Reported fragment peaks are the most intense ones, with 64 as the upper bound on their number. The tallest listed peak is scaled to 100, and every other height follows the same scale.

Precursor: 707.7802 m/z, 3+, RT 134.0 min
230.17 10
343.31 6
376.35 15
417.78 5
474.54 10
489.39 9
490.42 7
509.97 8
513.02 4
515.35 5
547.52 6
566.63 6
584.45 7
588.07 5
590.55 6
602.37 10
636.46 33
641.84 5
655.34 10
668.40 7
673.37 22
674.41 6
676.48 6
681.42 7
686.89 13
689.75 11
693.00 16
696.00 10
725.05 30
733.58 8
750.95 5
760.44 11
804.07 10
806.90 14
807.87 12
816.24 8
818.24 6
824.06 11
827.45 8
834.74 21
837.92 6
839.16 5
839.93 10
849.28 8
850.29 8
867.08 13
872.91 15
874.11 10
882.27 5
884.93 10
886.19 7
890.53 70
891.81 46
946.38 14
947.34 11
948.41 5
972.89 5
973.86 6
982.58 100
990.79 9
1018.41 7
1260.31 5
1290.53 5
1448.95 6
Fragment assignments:
ion	m/z
b1	343.31
y1	376.35
y3++	417.78
y4++	474.54
y5++	509.97
b3	515.35
y6++	566.63
b4-H2O	584.45
b4	602.37
b5-H2O	655.34
b5	673.37
b5 iso1	674.41
y8++	676.48
y9++	725.05
y2	733.58
y10++	760.44
y11++	804.07
b7	827.45
y3	834.74
y12++	839.93
y13++	890.53
b8	990.79
y9	1448.95
Sequence: (+229.16)-LTASAPGYLAITK(+229.16)K(+229.16) (0.99)
Modified residues: a TMT 6/10/11-plex tag on the N-terminus, a TMT 6/10/11-plex tag on K13 and a TMT 6/10/11-plex tag on K14
Theoretical neutral mass: 2120.3178 Da
Intensity explained: 37%
Cleavages seen: 13 of 13
Protein: Carboxypeptidase E (CPE, P16870)
Location: 421-434
Species: Homo sapiens
Measured neutral mass: 2120.319 Da
Order taken from the database: none

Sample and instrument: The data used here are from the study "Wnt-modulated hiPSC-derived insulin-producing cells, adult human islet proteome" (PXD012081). Organism of origin: Homo sapiens. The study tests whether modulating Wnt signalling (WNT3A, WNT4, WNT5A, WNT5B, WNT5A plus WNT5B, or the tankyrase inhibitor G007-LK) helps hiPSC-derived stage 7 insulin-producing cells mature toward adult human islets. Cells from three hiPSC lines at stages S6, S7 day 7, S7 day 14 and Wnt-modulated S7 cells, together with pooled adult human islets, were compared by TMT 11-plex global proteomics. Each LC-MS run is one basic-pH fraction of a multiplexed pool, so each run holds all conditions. Proteins were proteolysed with trypsin. For these measurements the instrument was Orbitrap Fusion and fragmentation was done by CID. The fragment scans are low resolution (about ±0.5 m/z).